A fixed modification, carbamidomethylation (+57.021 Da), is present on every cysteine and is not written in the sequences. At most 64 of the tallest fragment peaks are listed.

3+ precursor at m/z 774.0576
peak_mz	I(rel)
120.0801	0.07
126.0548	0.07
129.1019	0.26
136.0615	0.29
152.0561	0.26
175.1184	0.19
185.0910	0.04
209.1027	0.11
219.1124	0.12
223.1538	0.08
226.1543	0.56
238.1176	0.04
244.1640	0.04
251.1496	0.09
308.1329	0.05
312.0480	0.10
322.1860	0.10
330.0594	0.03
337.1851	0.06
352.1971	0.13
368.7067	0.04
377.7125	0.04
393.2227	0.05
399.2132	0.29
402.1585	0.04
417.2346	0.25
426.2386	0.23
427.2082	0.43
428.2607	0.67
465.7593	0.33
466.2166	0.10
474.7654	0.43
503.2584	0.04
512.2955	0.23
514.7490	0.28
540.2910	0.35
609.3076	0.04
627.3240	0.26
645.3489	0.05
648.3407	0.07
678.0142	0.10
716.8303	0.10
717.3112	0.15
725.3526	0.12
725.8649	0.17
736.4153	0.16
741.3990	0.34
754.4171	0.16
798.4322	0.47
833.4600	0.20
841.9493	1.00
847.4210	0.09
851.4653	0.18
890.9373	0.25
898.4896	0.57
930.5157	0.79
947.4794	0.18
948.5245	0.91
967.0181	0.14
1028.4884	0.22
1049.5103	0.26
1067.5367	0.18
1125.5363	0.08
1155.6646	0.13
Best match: FAAHISPAQGSPKPPPAAS(ph)PGVR, 0.95 / FAAHISPAQGS(ph)PKPPPAASPGVR, 0.05
Modifications: phosphorylation on S19
Calculated mass: 2319.1525 Da
Share of listed intensity explained: 67%
Source protein: Transcription factor EB (TFEB, P19484)
Location: 104-126
Taxon: Homo sapiens
Neutral mass: 2319.151 Da
Stretches of unproven order: F1-A2, A3-H4, P7-K13, P14-S19, P20-V22
Assignments, taking the likeliest candidate: 120.0801 [imm F]; 175.1184 [y1]; 185.0910 [internal-SP]; 209.1027 [internal-AH]; 219.1124 [b2]; 223.1538 [internal-HI-28]; 226.1543 [internal-PK]; 251.1496 [internal-HI]; 322.1860 [internal-AHI]; 337.1851 [internal-PPAA]; 368.7067 [y8-98^2+]; 393.2227 [internal-AAHI]; 399.2132 [a4]; 417.2346 [y9-98^2+]; 427.2082 [b4]; 428.2607 [y4]; 465.7593 [y10-98^2+]; 512.2955 [a5]; 514.7490 [y10^2+]; 540.2910 [b5]; 609.3076 [b6-18]; 627.3240 [b6]; 741.3990 [prec-98^3+]; 798.4322 [y17-98^2+]; 833.4600 [y9-98]; 841.9493 [y18-98^2+]; 847.4210 [y17^2+]; 890.9373 [y18^2+]; 898.4896 [y19-98^2+]; 930.5157 [y10-98]; 947.4794 [y19^2+]; 967.0181 [y20-98^2+]; 1028.4884 [y10]; 1049.5103 [b11-18]; 1155.6646 [y12-98]

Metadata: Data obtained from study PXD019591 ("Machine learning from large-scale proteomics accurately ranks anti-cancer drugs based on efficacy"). Material from Homo sapiens was analysed. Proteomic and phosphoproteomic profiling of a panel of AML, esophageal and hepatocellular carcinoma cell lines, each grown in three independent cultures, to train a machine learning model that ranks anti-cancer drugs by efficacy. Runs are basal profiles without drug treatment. Conditions of this sample: material: cancer cell line. The peptides result from digestion with trypsin. The instrument was Q Exactive Plus.